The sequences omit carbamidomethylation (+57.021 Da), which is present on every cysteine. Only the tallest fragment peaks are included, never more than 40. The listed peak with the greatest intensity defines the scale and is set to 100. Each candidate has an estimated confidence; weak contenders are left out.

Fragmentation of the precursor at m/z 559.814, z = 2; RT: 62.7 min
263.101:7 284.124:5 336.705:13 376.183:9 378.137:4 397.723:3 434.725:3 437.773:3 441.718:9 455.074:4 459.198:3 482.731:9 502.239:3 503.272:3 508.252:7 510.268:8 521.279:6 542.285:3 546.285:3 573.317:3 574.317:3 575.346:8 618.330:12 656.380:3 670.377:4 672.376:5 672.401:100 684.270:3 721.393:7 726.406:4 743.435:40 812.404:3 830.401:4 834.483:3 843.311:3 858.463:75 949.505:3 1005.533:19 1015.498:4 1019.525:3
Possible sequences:
  LFDAPLSISR (confidence 99%)
PTMs: none
Chemical formula: C51H83N13O15
Explained intensity: 69%
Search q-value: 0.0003
Protein: WASH complex subunit 1 (WASHC1, A7Z063)
Protein positions: 211-220
Taxon: Bos taurus
Precursor neutral mass: 1117.613 Da
Residues the ladder does not order: L6-R10
Peak annotations: 263.10 FD internal | 284.12 DAP internal | 336.71 y6++ | 376.18 b3 | 503.27 y9++ | 575.35 y5 | 672.40 y6 | 726.41 y7-NH3 | 743.44 y7 | 858.46 y8 | 1005.53 y9

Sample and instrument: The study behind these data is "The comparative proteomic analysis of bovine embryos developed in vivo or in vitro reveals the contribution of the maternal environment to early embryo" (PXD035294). The sample comes from Bos taurus. Experimental condition: material: pool of 4 embryos; time: 8-12 cell stage. Protease: trypsin. The instrument used was timsTOF.